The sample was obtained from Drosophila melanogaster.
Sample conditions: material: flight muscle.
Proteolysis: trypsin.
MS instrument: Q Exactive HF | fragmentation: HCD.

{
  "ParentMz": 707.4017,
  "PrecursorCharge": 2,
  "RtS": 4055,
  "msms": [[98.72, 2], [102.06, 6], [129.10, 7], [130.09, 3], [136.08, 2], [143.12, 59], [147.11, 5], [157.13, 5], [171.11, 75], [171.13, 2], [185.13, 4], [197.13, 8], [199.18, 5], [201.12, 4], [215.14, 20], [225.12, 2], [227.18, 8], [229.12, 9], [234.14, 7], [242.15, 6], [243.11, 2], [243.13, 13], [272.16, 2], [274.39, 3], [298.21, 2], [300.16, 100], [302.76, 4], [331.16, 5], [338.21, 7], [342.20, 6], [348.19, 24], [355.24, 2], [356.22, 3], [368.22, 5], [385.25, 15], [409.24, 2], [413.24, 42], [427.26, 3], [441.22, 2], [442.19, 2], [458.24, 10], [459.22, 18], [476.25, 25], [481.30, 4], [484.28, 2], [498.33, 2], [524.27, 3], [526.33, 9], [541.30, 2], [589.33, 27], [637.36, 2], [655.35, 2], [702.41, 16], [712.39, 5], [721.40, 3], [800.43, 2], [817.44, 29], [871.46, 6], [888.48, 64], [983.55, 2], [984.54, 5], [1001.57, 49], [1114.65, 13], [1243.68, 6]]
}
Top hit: AVEILADIIQNSK
Chance of being right: 99%
Error: +1.0 ppm
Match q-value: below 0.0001
Protein match: Mitochondrial-processing peptidase subunit beta (UQCR-C1, Q9VFF0)
Precursor neutral mass: 1412.789 Da
Fragment matches:
300.16,b3
171.11,b2
888.48,y8
143.12,a2
1001.57,y9
413.24,b4
817.44,y7
589.33,y5
476.25,y4
348.19,y3
215.14,int. EI-CO
459.22,y4-NH3
702.41,y6
385.25,a4
243.13,int. EI
1114.65,y10
458.24,y4-H2O
526.33,b5
229.12,int. VE
227.18,int. IL
338.21,int. EIL-H2O
129.10,y1-H2O
234.14,y2
242.15,int. IQ
871.46,y8-NH3
1243.68,y11
102.06,E immonium
342.20,int. VEI
199.18,int. IL-CO
984.54,y9-NH3
147.11,y1
712.39,b7
331.16,y3-NH3
157.13,int. LA-CO
201.12,int. VE-CO
185.13,int. LA
130.09,y1-NH3
427.26,int. EILA
356.22,int. EIL
355.24,int. IIQ
243.11,int. QN
983.55,y9-H2O
498.33,a5
272.16,a3
298.21,int. ILA
225.12,int. EI-H2O